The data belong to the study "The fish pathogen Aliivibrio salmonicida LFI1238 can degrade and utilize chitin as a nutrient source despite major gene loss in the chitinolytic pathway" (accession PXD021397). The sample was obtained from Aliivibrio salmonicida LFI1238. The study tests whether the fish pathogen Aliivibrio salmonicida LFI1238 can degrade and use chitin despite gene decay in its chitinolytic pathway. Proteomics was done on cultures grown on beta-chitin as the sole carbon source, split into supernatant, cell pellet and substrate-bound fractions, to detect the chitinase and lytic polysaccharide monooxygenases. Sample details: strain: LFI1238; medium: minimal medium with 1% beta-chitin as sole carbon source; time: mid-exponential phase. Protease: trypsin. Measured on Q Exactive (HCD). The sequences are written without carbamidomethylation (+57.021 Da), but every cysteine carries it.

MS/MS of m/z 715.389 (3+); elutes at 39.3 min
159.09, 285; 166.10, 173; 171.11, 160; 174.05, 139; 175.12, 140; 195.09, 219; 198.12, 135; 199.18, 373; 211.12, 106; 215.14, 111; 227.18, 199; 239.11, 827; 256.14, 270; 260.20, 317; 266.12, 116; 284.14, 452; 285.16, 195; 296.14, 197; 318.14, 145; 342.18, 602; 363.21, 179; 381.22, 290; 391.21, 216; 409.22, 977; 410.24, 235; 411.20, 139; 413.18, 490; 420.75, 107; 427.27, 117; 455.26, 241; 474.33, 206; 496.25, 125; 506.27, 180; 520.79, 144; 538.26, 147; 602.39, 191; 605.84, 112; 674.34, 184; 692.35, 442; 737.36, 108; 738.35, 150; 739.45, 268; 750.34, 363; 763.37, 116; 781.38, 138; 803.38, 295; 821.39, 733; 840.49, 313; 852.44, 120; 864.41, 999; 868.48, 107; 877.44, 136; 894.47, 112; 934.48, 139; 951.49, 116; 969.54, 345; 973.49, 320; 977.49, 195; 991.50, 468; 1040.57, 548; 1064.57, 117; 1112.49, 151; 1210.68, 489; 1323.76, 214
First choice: HTGLPWELGLAETHQTLLK
Certainty: 0.99
Close rivals: none close
PTMs: none; Monoisotopic mass: 2143.1426 Da; Explained intensity: 68%; Bond coverage: 15 of 18; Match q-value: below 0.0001; From protein: Glutamate synthase [NADPH] large chain (gltB, B6EKZ4); Residues: 1071-1089; Species: Aliivibrio salmonicida
Explained peaks:
- 159.09: immonium W
- 171.11: int. GL
- 199.18: int. LL-CO
- 211.12: a(2)+
- 215.14: int. TL
- 227.18: int. LL
- 239.11: b(2)+
- 256.14: int. PW-CO
- 260.20: y(2)+
- 266.12: int. HQ
- 284.14: int. PW
- 296.14: b(3)+
- 381.22: a(4)+
- 391.21: b(4)-H2O+
- 409.22: b(4)+
- 411.20: b(7)++
- 413.18: int. PWE
- 420.75: y(7)++
- 474.33: y(4)+
- 496.25: b(9)++
- 506.27: b(5)+
- 520.79: y(9)++
- 602.39: y(5)+
- 605.84: y(11)++
- 674.34: b(6)-H2O+
- 692.35: b(6)+
- 739.45: y(6)+
- 803.38: b(7)-H2O+
- 821.39: b(7)+
- 840.49: y(7)+
- 868.48: y(15)++
- 877.44: b(16)-H2O++
- 934.48: b(8)+
- 969.54: y(8)+
- 973.49: b(9)-H2O+
- 991.50: b(9)+
- 1040.57: y(9)+
- 1210.68: y(11)+
- 1323.76: y(12)+